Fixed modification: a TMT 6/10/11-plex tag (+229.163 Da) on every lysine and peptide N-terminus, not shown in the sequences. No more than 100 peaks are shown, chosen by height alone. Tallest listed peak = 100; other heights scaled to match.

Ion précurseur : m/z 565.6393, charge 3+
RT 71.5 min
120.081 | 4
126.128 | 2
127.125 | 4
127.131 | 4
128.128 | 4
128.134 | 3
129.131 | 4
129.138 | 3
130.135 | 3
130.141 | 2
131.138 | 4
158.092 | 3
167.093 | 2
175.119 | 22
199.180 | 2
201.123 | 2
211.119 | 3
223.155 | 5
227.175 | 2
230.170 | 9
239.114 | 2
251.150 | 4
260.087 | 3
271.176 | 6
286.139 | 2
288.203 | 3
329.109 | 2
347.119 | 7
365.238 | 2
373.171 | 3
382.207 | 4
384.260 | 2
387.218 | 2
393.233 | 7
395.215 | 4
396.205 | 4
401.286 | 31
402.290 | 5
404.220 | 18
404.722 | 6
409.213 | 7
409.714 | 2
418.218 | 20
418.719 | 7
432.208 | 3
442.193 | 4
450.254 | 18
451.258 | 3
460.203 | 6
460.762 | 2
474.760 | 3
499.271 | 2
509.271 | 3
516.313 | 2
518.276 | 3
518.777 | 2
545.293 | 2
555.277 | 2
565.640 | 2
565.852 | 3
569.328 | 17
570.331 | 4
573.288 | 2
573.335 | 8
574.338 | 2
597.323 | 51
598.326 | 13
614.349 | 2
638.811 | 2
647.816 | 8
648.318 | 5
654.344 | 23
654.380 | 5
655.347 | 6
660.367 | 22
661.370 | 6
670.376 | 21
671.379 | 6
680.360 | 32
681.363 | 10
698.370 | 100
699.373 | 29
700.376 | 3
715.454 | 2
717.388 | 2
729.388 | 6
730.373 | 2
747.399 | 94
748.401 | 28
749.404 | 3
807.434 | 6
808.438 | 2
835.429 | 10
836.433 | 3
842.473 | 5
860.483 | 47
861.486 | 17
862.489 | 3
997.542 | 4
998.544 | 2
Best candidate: YGFTHLSSGDLLR
Reliability: 99%
Share of listed intensity explained: 89%
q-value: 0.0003
Protein: Adenylate kinase 1 (Ak1, Q8IQG9)
Residues: 56-68
Protein's organism: Drosophila melanogaster
Order not shown by the fragments: none
Assigned peaks:
| m/z | ion |
|---|---|
| 120.081 | imm F |
| 126.128 | reporter ion |
| 127.125 | reporter ion |
| 127.131 | reporter ion |
| 128.128 | reporter ion |
| 128.134 | reporter ion |
| 129.131 | reporter ion |
| 129.138 | reporter ion |
| 130.135 | reporter ion |
| 130.141 | reporter ion |
| 131.138 | reporter ion |
| 158.092 | y(1)-NH3 |
| 175.119 | y(1) |
| 199.180 | LL-CO internal |
| 201.123 | LS internal |
| 211.119 | TH-CO internal |
| 223.155 | HL-CO internal |
| 227.175 | LL internal |
| 230.170 | cleaved tag |
| 239.114 | TH internal |
| 251.150 | HL internal |
| 260.087 | SGD internal |
| 271.176 | y(2)-NH3 |
| 286.139 | GDL internal |
| 288.203 | y(2) |
| 347.119 | SSGD internal |
| 365.238 | a(1) |
| 373.171 | SGDL internal |
| 384.260 | y(3)-NH3 |
| 393.233 | b(1) |
| 401.286 | y(3) |
| 402.290 | y(3) 13C |
| 409.213 | b(5)-H2O²⁺ |
| 409.714 | b(5)-H2O²⁺ 13C |
| 418.218 | b(5)²⁺ |
| 418.719 | b(5)²⁺ 13C |
| 450.254 | b(2) |
| 451.258 | b(2) 13C |
| 474.760 | b(6)²⁺ |
| 499.271 | y(9)²⁺ |
| 509.271 | b(7)-H2O²⁺ |
| 516.313 | y(4) |
| 518.276 | b(7)²⁺ |
| 518.777 | b(7)²⁺ 13C |
| 565.640 | precursor³⁺ |
| 569.328 | a(3) |
| 570.331 | a(3) 13C |
| 573.335 | y(5) |
| 574.338 | y(5) 13C |
| 597.323 | b(3) |
| 598.326 | b(3) 13C |
| 638.811 | b(10)-H2O²⁺ |
| 647.816 | b(10)²⁺ |
| 648.318 | b(10)²⁺ 13C |
| 660.367 | y(6) |
| 661.370 | y(6) 13C |
| 670.376 | a(4) |
| 671.379 | a(4) 13C |
| 680.360 | b(4)-H2O |
| 681.363 | b(4)-H2O 13C |
| 698.370 | b(4) |
| 699.373 | b(4) 13C |
| 700.376 | b(4) 13C2 |
| 729.388 | y(7)-H2O |
| 730.373 | y(7)-NH3 |
| 747.399 | y(7) |
| 748.401 | y(7) 13C |
| 749.404 | y(7) 13C2 |
| 807.434 | a(5) |
| 808.438 | a(5) 13C |
| 835.429 | b(5) |
| 836.433 | b(5) 13C |
| 842.473 | y(8)-H2O |
| 860.483 | y(8) |
| 861.486 | y(8) 13C |
| 862.489 | y(8) 13C2 |
| 997.542 | y(9) |
| 998.544 | y(9) 13C |

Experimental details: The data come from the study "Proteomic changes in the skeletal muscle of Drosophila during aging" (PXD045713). Organism: Drosophila melanogaster. Sample conditions: run type: fraction series; strain: w1118; material: thorax (skeletal muscle), male; mixed conditions: age 1 week and 8 weeks; fraction: 3. The peptides come from proteins digested with trypsin. Mass spectrometer Orbitrap Fusion, fragmentation HCD.